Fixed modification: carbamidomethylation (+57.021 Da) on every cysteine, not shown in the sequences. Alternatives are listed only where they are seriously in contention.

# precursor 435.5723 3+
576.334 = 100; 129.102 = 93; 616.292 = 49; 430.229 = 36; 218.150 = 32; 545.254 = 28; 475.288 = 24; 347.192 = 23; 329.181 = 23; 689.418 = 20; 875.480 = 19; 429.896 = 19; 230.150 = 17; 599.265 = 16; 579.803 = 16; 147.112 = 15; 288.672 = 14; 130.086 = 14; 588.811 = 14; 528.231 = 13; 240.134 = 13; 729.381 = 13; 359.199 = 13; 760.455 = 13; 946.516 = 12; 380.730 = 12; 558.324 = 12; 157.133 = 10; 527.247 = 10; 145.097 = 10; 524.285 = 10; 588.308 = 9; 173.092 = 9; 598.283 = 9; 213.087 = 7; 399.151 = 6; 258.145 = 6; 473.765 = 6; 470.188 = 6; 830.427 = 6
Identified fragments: y1 +K (147.112); y2 +A (218.150); y3 +E (347.192); y4 +K (475.288); y5 +T (576.334); y5^2 (288.672); y6 +I (689.418); y7 +A (760.455); y7^2 (380.730); y8 +D (875.480); y9 +A (946.516); y9^2 (473.765); y10^2 +T (524.285); y11^2 +E (588.811); b2 +KE (258.145); b3 +T (359.199); b4 +A (430.229); b5 +D (545.254); b6 +A (616.292); b7 +I (729.381); b8 +T (830.427); b11^2 +KEA (579.803); y1-H2O (129.102); y1-NH3 (130.086); y3-H2O (329.181); y5-H2O (558.324); b2-H2O (240.134); b5-H2O (527.247); b5-NH3 (528.231); b6-H2O (598.283); b6-NH3 (599.265); a2 (230.150); precursor-NH3^3 (429.896); internal-TA-CO (145.097); internal-TA (173.092)
Best hit: KETADAITKEAK
Certainty: 99%
Modified residues: none
Measured neutral mass: 1303.695 Da
Residues the ladder does not order: none

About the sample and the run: Species sampled: Homo sapiens. Experimental condition: material: frontal cortex; clinical group: Alzheimer's disease. Digest: Lys-N. Setup: Orbitrap Eclipse, HCD.